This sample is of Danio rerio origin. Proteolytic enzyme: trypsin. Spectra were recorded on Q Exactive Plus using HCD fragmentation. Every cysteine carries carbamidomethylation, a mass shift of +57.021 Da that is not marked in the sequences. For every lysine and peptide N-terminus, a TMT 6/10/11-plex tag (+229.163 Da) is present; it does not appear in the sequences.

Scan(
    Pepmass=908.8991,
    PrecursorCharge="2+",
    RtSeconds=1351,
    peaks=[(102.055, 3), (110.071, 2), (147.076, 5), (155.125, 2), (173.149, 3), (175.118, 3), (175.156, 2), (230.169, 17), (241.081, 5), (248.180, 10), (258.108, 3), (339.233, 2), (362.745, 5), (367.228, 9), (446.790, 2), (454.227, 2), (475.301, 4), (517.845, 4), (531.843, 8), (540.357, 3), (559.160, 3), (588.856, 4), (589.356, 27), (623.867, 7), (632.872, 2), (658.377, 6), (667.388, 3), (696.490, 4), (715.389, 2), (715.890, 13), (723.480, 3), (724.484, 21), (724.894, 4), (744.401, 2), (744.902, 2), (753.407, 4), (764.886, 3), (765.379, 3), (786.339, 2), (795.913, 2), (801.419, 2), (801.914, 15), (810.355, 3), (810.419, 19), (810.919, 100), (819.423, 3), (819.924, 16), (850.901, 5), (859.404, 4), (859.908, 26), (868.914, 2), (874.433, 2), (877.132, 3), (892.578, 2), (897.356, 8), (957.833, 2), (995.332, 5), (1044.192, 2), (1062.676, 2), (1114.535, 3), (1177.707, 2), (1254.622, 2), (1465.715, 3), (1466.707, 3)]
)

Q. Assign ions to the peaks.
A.
367.228,b1
724.484,b2
892.578,b4
1062.676,b6
531.843,b6(2+)
1177.707,b7
589.356,b7(2+)
995.332,y10-98
623.867,b8-98(2+)
339.233,a1
696.490,a2
859.908,precursor-98(2+)
454.227,internal PAGID
110.071,immonium H
230.169,tag ion

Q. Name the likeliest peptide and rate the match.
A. HKPAGIDS(ph)S(ph)DGD
Confidence: high

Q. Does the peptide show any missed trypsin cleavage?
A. The peptide contains none.

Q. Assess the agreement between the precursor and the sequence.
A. Theory gives m/z 908.8996; the error is then -0.6 ppm.

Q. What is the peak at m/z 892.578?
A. m/z: 892.578 | Ion: b4 | Description: the first 4 residues (HKPA), charge 1+